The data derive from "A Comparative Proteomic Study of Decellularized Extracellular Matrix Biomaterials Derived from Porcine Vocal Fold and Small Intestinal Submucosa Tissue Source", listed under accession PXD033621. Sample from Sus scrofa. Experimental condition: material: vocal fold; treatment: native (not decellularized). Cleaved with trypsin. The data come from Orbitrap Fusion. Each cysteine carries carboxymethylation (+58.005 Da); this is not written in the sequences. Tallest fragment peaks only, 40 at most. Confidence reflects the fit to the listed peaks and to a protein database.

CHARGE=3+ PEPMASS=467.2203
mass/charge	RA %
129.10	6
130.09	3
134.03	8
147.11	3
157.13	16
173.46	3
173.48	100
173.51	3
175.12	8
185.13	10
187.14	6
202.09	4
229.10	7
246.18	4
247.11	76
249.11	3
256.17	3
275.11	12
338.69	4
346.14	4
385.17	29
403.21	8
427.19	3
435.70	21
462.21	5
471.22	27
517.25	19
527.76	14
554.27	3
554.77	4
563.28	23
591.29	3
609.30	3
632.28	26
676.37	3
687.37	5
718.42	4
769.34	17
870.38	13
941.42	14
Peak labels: 175.12 (y1) | 403.21 (y3) | 517.25 (y4) | 632.28 (y5) | 769.34 (y6) | 385.17 (y6 2+) | 870.38 (y7) | 435.70 (y7 2+) | 941.42 (y8) | 471.22 (y8 2+) | 527.76 (y9 2+) | 563.28 (y10 2+) | 275.11 (b2) | 346.14 (b3) | 427.19 (y7-NH3 2+) | 462.21 (y8-H2O 2+) | 554.27 (y10-H2O 2+) | 134.03 (a1) | 247.11 (a2) | 157.13 (internal LA-CO) | 185.13 (internal LA) | 229.10 (internal PM) | 256.17 (internal ALA) | 554.77 (y10-H2O 2+ iso1)
Call: CLALATHDNPMR, probability 0.99
PTMs: only the fixed ones
Calculated monoisotopic mass: 1398.6384 Da
Intensity explained: 70%
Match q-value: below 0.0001
Order not fixed by the main ion series: C1-L2, P10-M11